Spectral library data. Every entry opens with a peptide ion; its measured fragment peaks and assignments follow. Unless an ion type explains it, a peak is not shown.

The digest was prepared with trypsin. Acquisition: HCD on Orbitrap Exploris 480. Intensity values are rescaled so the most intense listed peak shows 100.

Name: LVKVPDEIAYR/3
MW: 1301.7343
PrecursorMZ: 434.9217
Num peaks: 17
101.1082 11 Imm-K
102.0556 14 Imm-E
175.1201 31 y1
185.1661 32 a2
213.1613 10 b2
338.1845 23 y2
342.1326 12 int PDE
409.2213 100 y3
432.2180 18 y7²⁺
440.3275 20 b4
522.3061 38 y4
633.3387 10 y5-H2O
651.3533 24 y5
766.3768 13 y6
781.4523 14 b7
863.4305 79 y7
962.4995 10 y8
Reliability: 99%

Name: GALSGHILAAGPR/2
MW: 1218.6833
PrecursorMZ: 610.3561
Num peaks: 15
110.0717 45 Imm-H
175.1197 51 y1
329.1933 25 y3
417.7526 41 y8²⁺
471.2700 38 y5
489.7785 51 y10²⁺
495.2728 36 a6
523.2634 36 b6
546.3163 37 y11²⁺
546.8224 43 y11²⁺ M+1
584.3537 100 y6
697.4390 88 y7
834.5041 38 y8
891.5185 52 b10
978.5544 72 y10
Reliability: 99%

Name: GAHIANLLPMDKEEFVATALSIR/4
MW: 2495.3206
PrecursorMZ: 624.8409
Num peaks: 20
101.0717 11 a2
110.0715 11 Imm-H
120.0813 35 Imm-F
175.1208 18 y1
266.1276 15 b3
375.2386 24 y3
379.2105 11 b4
488.3226 40 y4
559.3615 39 y5
564.2951 36 b6
660.4096 41 y6
677.3773 100 b7
713.4284 14 y7-H2O
731.4498 53 y7
760.3896 16 b14²⁺
790.4631 42 b8
830.5089 11 y8
844.9431 20 y15-H2O²⁺
845.4410 29 y15-NH3²⁺
853.9464 65 y15²⁺
Reliability: 99%

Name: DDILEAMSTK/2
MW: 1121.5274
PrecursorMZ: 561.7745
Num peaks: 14
129.1029 47 y1-H2O
130.0870 12 y1-NH3
147.1137 22 y1
203.0661 10 a2
231.0621 37 b2
248.1627 9 y2
314.1733 12 int LEA
335.1951 27 y3
344.1476 31 b3
466.2384 18 y4
537.2728 32 y5
666.3166 72 y6
779.3996 100 y7
892.4828 15 y8
Reliability: 99%